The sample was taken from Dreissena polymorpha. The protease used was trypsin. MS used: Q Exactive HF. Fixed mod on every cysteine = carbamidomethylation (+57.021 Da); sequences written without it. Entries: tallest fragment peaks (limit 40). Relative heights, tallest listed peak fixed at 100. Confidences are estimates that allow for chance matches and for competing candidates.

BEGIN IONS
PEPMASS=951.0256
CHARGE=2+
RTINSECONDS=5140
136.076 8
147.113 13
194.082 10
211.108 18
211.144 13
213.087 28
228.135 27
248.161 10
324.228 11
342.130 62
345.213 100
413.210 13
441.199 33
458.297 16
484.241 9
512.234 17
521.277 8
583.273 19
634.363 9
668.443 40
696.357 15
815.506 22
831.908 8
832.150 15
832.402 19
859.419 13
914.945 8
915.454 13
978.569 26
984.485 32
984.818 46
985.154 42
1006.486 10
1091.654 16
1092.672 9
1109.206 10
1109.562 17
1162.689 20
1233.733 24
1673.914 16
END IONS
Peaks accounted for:
147.113	y1 +K
248.161	y2 +T
345.213	y3 +P
458.297	y4 +I
668.443	y6 +PI
815.506	y7 +F
978.569	y8 +Y
1091.654	y9 +L
1162.689	y10 +A
1233.733	y11 +A
1673.914	y15
228.135	b2 +VQ
211.108	b2-NH3
211.144	int(PI)
213.087	int(PD)
324.228	int(PII)
342.130	int(PDE)
441.199	int(PDEV)
512.234	int(PDEVA)
521.277	int(LYFP)
583.273	int(PDEVAA)
136.076	imm(Y)
Sequence: VQPDEVAALYFPIIPTK
Reliability: almost certain
Modified residues: none
Elemental formula: C91H141N19O25
Monoisotopic mass: 1900.0346 Da
Error: +1.1 ppm
Share of listed intensity explained: 65%
Bond coverage: 11 of 16
From protein: Uncharacterized protein (DPMN_036581, A0A9D4RNZ0)
Protein positions: 883-899
Protein's organism: Dreissena polymorpha
Order not shown by the fragments: V1-Q2, P3-V6, P12-I13